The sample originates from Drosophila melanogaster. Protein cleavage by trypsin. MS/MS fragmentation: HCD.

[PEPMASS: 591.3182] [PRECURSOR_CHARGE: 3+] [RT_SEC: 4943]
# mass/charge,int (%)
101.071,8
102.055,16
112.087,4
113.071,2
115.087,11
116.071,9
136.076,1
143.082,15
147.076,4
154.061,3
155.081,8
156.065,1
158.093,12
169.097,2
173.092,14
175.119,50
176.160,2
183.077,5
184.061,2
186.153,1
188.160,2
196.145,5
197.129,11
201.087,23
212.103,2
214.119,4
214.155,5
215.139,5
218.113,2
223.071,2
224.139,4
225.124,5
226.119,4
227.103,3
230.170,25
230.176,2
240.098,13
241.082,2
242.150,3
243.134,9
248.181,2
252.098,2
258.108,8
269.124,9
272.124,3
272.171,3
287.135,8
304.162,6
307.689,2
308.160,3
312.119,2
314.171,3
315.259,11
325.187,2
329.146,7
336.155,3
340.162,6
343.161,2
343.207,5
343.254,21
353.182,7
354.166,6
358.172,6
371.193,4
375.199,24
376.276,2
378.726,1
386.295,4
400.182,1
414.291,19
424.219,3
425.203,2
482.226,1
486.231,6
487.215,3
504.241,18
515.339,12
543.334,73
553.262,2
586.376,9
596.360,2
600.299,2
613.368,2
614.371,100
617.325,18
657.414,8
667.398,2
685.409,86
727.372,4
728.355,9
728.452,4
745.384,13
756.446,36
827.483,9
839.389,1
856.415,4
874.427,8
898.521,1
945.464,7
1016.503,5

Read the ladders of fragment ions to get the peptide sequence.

The 3+ precursor at m/z 591.3182 corresponds to a neutral mass of 1770.933 Da.

y series | from C-terminus | start H2O + H+ (19.018):
y1 175.119: +156.101 = R
y2 304.162: +129.043 = E
y3 375.199: +71.037 = A
y4 504.241: +129.042 = E
y5 617.325: +113.084 = L/I
y6 745.384: +128.059 = Q
y7 874.427: +129.043 = E
y8 945.464: +71.037 = A
y9 1016.503: +71.039 = A
Mass difference, last y ion to MH+: 755.44 = a stretch that the mass alone does not identify

b series (read from the N-terminus; start 1.007, a proton):
b1 343.254: +342.247 = L/I with the terminal +229.16
b2 414.291: +71.037 = A
b3 543.334: +129.043 = E
b4 614.371: +71.037 = A
b5 685.409: +71.038 = A
b6 756.446: +71.037 = A
b7 827.483: +71.037 = A
b8 898.521: +71.038 = A

The matching peptide is (+229.16)-LAEAAAAAEQLEAER; 1770.931 Da is its calculated mass. The steps do not tell L from I, so the letters chosen there are not shown by the ladders.

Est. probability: 0.99
Peak identities: 101.07 is imm(Q) | 102.06 is imm(E) | 112.09 is imm(R-NH3) | 115.09 is AA-CO internal | 143.08 is AA internal | 158.09 is y_1-NH3 | 173.09 is AE-CO internal | 175.12 is y_1 | 183.08 is AE-H2O internal | 201.09 is AE internal | 214.12 is AAA internal | 214.16 is QL-CO internal | 215.14 is LE-CO internal | 225.12 is LE-H2O internal | 230.17 is cleaved tag | 240.10 is EQ-H2O internal | 242.15 is QL internal | 243.13 is LE internal | 258.11 is EQ internal | 272.12 is AEA internal | 287.14 is y_2-NH3 | 304.16 is y_2 | 314.17 is LEA internal | 315.26 is a_1 | 329.15 is AEQ internal | 343.16 is AEAA internal | 343.25 is b_1 | 353.18 is EQL-H2O internal | 358.17 is y_3-NH3 | 371.19 is EQL internal | 375.20 is y_3 | 386.30 is a_2 | 400.18 is AAEQ internal | 414.29 is b_2 | 486.23 is y_4-H2O | 487.22 is y_4-NH3 | 504.24 is y_4 | 515.34 is a_3 | 543.33 is b_3 | 586.38 is a_4 | 596.36 is b_4-H2O | 600.30 is y_5-NH3 | 614.37 is b_4 | 617.33 is y_5 | 657.41 is a_5 | 667.40 is b_5-H2O | 685.41 is b_5 | 727.37 is y_6-H2O | 728.36 is y_6-NH3 | 728.45 is a_6 | 745.38 is y_6 | 756.45 is b_6 | 827.48 is b_7 | 856.42 is y_7-H2O | 874.43 is y_7 | 898.52 is b_8 | 945.46 is y_8 | 1016.50 is y_9